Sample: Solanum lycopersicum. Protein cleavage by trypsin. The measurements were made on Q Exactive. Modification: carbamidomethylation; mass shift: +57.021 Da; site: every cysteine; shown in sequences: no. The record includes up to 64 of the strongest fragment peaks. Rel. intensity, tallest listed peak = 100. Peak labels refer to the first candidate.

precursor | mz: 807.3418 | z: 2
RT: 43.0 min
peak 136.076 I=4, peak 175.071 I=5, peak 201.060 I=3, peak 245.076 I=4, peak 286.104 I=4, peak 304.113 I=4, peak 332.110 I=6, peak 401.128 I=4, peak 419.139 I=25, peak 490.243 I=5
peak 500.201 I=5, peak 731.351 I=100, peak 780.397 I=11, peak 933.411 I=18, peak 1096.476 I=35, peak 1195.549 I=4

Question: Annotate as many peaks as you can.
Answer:
y7	731.351
y10	1096.476
b4	419.139
y9	933.411
internal SED	332.110
y4	490.243
b5-H2O	500.201
b2	175.071
imm. Y	136.076
y11	1195.549
internal ED	245.076
b4-H2O	401.128
b3-H2O	286.104
b3	304.113

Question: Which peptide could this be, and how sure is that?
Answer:
1. SSEDVYSDPGSPMSR	99%

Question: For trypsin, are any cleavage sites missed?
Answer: Zero.

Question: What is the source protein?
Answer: Probable glutamyl endopeptidase, chloroplastic (LOC101267841, A0A3Q7EHH5), residues 528 to 542.

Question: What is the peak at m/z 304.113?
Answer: Ion b3 is the peak at m/z 304.113: the first 3 residues (SSE), charge 1+.